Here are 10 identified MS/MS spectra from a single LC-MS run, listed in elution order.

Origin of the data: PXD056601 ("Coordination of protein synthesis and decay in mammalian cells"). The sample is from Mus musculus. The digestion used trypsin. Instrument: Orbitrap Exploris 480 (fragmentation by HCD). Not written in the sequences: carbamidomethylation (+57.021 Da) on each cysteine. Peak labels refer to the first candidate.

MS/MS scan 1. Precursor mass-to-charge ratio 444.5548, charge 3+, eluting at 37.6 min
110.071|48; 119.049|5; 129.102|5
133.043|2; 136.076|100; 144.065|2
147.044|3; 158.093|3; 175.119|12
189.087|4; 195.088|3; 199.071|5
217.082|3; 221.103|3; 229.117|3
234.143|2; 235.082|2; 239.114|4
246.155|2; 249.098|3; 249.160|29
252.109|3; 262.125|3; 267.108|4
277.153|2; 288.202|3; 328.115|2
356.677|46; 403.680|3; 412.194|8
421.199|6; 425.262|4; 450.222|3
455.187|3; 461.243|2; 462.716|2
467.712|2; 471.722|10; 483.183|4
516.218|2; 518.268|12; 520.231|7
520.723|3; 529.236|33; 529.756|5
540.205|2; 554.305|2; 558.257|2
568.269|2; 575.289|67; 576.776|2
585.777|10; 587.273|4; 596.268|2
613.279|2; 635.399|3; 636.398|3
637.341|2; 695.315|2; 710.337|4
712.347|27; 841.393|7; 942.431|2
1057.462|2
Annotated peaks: 234.143 y2; 450.222 y4; 613.279 y5; 710.337 y6; 129.102 y1-H2O; 596.268 y5-NH3; 110.071 immonium H; 133.043 immonium C(cam); 136.076 immonium Y
Assignment: KHCVPPYSESK (good)
Probable second peptide in the scan: YIDTEHGGSQAR (3+, m/z 445.21): 175.119 y1; 246.155 y2; 277.153 b2; 461.243 y4; 518.268 y5; 575.289 y6; 712.347 y7; 841.393 y8; 1057.462 y10

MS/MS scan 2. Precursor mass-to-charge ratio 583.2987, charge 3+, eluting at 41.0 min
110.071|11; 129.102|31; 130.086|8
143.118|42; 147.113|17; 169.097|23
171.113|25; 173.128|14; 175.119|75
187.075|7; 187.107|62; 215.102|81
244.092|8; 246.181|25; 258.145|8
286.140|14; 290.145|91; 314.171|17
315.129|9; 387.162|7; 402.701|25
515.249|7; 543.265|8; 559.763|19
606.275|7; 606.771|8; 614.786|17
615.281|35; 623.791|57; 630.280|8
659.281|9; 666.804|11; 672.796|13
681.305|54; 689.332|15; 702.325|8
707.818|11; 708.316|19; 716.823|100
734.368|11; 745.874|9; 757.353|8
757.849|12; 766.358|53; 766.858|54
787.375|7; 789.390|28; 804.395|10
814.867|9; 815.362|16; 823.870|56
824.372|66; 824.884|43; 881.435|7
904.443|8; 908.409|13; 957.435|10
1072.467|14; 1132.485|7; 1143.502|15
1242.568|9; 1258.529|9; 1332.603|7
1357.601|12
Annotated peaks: 147.113 y1; 246.181 y2; 904.443 y8; 689.332 y12(2+); 745.874 y13(2+); 789.390 y14(2+); 171.113 b2; 258.145 b3; 129.102 y1-H2O; 130.086 y1-NH3; 143.118 a2
Assignment: VASLEESKGDRSQDVK (good)

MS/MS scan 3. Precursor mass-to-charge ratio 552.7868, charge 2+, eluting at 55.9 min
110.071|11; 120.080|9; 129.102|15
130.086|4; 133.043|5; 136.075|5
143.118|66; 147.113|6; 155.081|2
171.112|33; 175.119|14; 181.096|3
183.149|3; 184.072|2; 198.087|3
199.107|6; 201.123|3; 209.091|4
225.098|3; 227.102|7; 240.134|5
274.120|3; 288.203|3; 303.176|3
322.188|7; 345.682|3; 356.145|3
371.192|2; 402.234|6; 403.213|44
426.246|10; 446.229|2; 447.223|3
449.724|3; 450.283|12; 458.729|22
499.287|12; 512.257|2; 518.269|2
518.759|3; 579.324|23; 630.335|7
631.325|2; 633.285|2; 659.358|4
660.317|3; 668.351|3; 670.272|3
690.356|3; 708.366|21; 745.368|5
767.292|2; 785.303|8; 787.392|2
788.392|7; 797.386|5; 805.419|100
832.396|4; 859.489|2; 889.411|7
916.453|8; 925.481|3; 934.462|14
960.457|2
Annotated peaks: 175.119 y1; 322.188 y2; 450.283 y3; 579.324 y4; 708.366 y5; 805.419 y6; 403.213 y6(2+); 934.462 y7; 171.112 b2; 690.356 y5-H2O; 345.682 y5-H2O(2+); 788.392 y6-NH3; 916.453 y7-H2O; 458.729 y7-H2O(2+); 143.118 a2; 199.107 int EP-CO; 209.091 int EP-H2O; 227.102 int EP; 356.145 int EPE; 120.080 immonium F
Assignment: GLEPEEKFR (firm)

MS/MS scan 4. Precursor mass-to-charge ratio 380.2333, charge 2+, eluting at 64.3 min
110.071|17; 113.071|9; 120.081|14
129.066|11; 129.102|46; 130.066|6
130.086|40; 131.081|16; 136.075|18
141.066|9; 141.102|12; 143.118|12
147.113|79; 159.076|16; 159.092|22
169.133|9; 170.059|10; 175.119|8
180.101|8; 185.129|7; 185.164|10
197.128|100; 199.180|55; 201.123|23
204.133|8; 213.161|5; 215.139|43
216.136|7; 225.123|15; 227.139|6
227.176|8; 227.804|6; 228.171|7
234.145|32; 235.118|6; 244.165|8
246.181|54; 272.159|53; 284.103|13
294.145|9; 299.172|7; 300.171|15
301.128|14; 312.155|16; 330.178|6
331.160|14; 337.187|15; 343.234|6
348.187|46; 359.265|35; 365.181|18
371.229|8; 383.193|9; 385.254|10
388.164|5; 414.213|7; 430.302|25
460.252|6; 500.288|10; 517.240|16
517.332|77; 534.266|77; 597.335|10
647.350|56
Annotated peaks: 147.113 y1; 246.181 y2; 359.265 y3; 430.302 y4; 517.332 y5; 129.102 y1-H2O; 130.086 y1-NH3; 228.171 y2-H2O; 225.123 b2-H2O; 312.155 b3-H2O; 383.193 b4-H2O; 215.139 a2; 371.229 prec-H2O(2+); 272.159 int LSA
Assignment: ELSALVK (firm)

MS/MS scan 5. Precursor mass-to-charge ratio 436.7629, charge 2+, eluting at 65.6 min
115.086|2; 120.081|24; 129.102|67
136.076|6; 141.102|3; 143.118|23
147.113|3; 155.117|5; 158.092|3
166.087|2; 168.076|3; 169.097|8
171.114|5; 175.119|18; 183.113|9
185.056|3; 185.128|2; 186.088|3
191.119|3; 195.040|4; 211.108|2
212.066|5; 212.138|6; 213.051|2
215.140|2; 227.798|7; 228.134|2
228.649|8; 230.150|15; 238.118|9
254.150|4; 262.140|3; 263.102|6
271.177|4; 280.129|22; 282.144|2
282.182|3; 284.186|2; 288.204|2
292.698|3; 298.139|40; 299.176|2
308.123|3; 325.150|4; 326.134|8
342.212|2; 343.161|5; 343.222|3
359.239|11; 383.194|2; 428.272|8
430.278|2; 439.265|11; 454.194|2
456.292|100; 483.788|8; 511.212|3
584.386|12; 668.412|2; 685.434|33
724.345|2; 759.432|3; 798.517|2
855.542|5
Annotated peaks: 175.119 y1; 288.204 y2; 359.239 y3; 430.278 y4; 759.432 y7; 158.092 y1-NH3; 271.177 y2-NH3; 342.212 y3-NH3; 183.113 b2-H2O
Assignment: ISELAALR (good)

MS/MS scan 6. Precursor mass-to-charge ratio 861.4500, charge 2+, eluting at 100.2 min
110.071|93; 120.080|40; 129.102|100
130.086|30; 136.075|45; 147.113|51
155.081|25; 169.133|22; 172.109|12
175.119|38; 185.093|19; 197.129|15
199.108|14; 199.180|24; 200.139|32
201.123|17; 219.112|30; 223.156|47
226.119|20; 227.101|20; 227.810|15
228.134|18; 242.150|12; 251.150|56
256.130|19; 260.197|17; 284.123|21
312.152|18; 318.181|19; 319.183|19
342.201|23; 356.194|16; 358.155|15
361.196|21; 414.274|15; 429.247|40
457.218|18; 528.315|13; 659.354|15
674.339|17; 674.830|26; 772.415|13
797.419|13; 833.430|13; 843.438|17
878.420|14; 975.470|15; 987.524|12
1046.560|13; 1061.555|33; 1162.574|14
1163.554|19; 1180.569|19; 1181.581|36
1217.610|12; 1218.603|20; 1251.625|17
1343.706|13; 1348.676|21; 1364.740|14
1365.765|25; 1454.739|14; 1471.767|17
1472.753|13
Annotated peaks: 147.113 y1; 260.197 y2; 414.274 y4; 528.315 y5; 659.354 y6; 987.524 y9; 1343.706 y13; 1471.767 y14; 251.150 b2; 129.102 y1-H2O; 130.086 y1-NH3; 1454.739 y14-NH3; 361.196 b3-H2O; 674.339 b13-H2O(2+); 674.830 b13-NH3(2+); 223.156 a2; 110.071 immonium H
Assignment: HLQGDALSQLMNGPIK (firm)

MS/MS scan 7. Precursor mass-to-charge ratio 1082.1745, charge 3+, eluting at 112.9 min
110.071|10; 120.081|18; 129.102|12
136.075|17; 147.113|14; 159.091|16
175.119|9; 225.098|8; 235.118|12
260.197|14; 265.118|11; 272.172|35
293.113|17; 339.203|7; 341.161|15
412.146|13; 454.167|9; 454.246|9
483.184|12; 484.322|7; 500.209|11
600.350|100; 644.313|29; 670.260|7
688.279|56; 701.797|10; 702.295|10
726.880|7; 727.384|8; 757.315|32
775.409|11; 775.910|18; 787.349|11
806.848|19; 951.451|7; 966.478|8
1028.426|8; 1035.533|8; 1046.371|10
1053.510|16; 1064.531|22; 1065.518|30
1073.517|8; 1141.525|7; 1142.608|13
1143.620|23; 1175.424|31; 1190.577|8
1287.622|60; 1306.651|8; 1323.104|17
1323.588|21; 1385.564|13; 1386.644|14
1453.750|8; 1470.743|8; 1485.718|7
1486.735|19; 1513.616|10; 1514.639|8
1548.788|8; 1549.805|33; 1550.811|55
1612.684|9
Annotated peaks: 147.113 y1; 260.197 y2; 600.350 y5; 966.478 y8; 1053.510 y9; 1190.577 y10; 1287.622 y11; 644.313 y11(2+); 293.113 b2; 1175.424 b9; 1385.564 b11; 1513.616 b12; 757.315 b12(2+); 1612.684 b13; 806.848 b13(2+); 129.102 y1-H2O; 265.118 a2; 225.098 int HS; 235.118 int PH; 339.203 int PLQ; 341.161 int PGW; 454.167 int SHND; 454.246 int PGWL; 688.279 int PHSHND; 110.071 immonium H; 120.081 immonium F; 136.075 immonium Y; 159.091 immonium W
Assignment: YEADEWDHEPLQVFVVPHSHNDPGWLK (firm)

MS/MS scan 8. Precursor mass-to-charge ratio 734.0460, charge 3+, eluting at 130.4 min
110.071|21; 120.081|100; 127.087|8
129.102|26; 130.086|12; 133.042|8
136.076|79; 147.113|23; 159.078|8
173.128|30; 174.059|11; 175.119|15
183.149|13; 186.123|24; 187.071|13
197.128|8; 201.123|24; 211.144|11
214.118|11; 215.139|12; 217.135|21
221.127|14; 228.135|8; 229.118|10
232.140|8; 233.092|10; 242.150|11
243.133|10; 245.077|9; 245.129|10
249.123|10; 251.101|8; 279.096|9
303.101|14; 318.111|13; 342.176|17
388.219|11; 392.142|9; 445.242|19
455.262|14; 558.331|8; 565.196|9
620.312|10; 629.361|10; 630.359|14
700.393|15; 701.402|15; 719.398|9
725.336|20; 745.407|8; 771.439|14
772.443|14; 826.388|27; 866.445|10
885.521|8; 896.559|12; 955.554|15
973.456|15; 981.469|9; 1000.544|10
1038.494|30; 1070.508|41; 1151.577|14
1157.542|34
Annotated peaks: 175.119 y1; 232.140 y2; 725.336 y6; 826.388 y7; 973.456 y8; 1070.508 y9; 1157.542 y10; 214.118 b2; 342.176 b3; 455.262 b4; 186.123 a2; 445.242 int FISP; 120.081 immonium F; 133.042 immonium C(cam); 136.076 immonium Y
Assignment: NVQLLSQFISPFTGCIYGR (firm)

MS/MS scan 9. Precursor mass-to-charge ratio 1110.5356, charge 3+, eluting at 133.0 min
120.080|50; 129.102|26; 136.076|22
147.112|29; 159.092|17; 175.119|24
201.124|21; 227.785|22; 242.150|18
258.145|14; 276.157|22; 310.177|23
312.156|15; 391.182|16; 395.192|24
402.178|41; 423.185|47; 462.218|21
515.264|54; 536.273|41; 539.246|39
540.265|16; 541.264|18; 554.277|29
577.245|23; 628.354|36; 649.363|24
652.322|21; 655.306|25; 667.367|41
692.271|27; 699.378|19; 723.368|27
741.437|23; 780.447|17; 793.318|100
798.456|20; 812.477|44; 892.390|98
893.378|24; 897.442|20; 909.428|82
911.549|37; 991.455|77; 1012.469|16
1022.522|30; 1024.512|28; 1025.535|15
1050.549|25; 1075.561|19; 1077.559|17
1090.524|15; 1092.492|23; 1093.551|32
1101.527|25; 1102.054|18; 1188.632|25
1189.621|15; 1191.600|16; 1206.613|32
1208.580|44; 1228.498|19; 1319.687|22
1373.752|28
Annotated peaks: 147.112 y1; 276.157 y2; 391.182 y3; 462.218 y4; 577.245 y5; 692.271 y6; 793.318 y7; 892.390 y8; 991.455 y9; 1090.524 y10; 402.178 b3; 515.264 b4; 628.354 b5; 741.437 b6; 812.477 b7; 129.102 y1-H2O; 258.145 y2-H2O; 541.264 int PVTNE
Assignment: CLQLILAVLSPVTNEDEDDNVVVTDDADEK (firm)

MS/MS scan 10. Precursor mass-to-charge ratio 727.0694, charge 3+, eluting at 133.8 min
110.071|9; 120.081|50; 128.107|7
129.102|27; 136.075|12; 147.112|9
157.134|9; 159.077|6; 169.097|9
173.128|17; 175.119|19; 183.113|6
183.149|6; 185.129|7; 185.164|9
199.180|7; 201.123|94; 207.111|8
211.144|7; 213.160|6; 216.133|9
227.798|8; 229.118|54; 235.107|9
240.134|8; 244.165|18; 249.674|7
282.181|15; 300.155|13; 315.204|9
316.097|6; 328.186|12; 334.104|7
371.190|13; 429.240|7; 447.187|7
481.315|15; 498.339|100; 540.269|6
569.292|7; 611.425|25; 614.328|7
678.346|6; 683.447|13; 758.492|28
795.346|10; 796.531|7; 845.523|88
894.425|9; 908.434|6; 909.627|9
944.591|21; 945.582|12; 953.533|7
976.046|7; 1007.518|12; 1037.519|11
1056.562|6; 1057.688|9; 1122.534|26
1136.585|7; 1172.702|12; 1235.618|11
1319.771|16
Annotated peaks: 175.119 y1; 498.339 y4; 249.674 y4(2+); 611.425 y5; 758.492 y6; 845.523 y7; 944.591 y8; 1057.688 y9; 1172.702 y10; 1319.771 y11; 976.046 y17(2+); 229.118 b2; 328.186 b3; 429.240 b4; 1122.534 b10; 1235.618 b11; 481.315 y4-NH3; 540.269 b5-H2O; 201.123 a2; 183.149 int IP-CO; 185.164 int IV-CO; 207.111 int SF-CO; 211.144 int IP; 213.160 int IV; 216.133 int SK; 235.107 int SF; 120.081 immonium F
Assignment: DIVTESSKFDLVSFIPLLR (firm)